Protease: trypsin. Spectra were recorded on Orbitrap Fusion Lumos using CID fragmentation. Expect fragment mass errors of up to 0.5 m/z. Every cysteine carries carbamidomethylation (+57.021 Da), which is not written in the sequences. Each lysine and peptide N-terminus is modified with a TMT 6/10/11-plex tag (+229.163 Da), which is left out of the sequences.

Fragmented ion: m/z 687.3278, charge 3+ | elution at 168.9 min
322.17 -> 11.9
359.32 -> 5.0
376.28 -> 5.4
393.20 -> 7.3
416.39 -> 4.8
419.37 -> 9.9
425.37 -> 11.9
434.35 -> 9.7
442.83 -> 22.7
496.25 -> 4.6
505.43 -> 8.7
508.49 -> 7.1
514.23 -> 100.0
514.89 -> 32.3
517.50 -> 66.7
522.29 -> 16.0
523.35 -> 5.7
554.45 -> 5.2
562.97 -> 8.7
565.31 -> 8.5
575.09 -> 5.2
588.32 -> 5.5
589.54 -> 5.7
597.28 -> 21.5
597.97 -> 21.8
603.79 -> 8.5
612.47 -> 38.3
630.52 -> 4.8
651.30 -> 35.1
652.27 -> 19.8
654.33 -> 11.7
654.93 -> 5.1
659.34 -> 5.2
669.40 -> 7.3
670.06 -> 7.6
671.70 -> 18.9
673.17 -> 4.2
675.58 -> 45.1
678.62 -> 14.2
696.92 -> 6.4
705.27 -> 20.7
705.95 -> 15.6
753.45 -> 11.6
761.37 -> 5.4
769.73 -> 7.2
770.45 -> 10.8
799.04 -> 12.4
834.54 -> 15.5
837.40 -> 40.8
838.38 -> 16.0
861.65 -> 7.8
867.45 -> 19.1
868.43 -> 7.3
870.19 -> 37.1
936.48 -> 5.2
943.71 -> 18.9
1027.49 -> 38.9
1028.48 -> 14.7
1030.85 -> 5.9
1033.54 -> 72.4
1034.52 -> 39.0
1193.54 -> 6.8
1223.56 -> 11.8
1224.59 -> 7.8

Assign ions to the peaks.
m/z 514.23: b7^2
m/z 1033.54: y8
m/z 517.50: y8^2
m/z 837.40: y6
m/z 1034.52: y8 M+1
m/z 1027.49: b7
m/z 612.47: b9^2
m/z 870.19: b13^2
m/z 651.30: y5
m/z 597.28: y9^2
m/z 705.27: b10^2 or y11^2
m/z 867.45: b6
m/z 943.71: b14^2
m/z 838.38: y6 M+1
m/z 522.29: y4
m/z 834.54: b12^2
m/z 1028.48: b7 M+1
m/z 322.17: y2
m/z 1223.56: b9
m/z 654.33: y10^2
m/z 753.45: b5
m/z 419.37: y6^2
m/z 434.35: b6^2
m/z 562.97: b8^2
m/z 505.43: b7-18^2
m/z 565.31: b3
m/z 1224.59: b9 M+1
m/z 393.20: y3
m/z 868.43: b6 M+1
m/z 1193.54: y9
m/z 523.35: y4 M+1
m/z 588.32: y9-18^2
m/z 376.28: y3-17
m/z 936.48: y7

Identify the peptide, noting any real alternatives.
ATYSTNCPVWEEAFR
Match confidence: 99%

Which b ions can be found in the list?
b3, b5, b6, b7, b8, b9, b12, b13 and b14.